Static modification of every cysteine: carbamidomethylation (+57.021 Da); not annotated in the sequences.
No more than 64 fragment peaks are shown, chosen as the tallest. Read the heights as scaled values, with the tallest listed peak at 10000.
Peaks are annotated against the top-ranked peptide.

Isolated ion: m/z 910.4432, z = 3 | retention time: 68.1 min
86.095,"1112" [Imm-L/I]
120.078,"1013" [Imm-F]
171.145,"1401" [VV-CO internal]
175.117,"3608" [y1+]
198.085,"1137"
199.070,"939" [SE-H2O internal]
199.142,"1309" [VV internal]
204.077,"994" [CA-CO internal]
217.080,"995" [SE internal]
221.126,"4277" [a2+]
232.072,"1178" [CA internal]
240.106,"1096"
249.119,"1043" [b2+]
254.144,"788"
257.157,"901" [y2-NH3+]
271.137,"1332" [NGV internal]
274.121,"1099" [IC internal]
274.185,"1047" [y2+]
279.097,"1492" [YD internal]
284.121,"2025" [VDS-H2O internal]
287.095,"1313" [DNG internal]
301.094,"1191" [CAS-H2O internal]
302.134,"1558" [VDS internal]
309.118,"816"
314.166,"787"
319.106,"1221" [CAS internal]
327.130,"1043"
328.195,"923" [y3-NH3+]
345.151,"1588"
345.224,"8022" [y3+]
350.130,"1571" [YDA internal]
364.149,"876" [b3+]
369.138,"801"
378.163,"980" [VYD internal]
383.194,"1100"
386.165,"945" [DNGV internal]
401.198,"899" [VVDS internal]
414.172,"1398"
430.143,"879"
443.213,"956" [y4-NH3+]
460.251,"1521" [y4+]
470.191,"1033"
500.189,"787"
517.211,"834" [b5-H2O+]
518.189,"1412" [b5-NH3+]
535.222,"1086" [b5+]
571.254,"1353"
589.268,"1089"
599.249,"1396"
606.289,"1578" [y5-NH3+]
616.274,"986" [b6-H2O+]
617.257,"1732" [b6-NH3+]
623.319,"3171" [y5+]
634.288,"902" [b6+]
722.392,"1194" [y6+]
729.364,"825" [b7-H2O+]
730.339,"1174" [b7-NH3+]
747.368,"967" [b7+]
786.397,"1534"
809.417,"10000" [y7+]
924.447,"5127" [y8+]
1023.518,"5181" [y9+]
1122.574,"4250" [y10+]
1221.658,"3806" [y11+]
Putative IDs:
  TFDNGVICASEQSVVVVDSVYDAVR, 99%
Modifications: only the fixed ones
Molecular formula: C117H185N31O42S
Mass error: +2.3 ppm
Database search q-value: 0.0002
Precursor neutral mass: 2728.308 Da
Order not fixed by the main ion series: T1-F2, N4-G5, C8-V14

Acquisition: The proteins were cleaved with trypsin.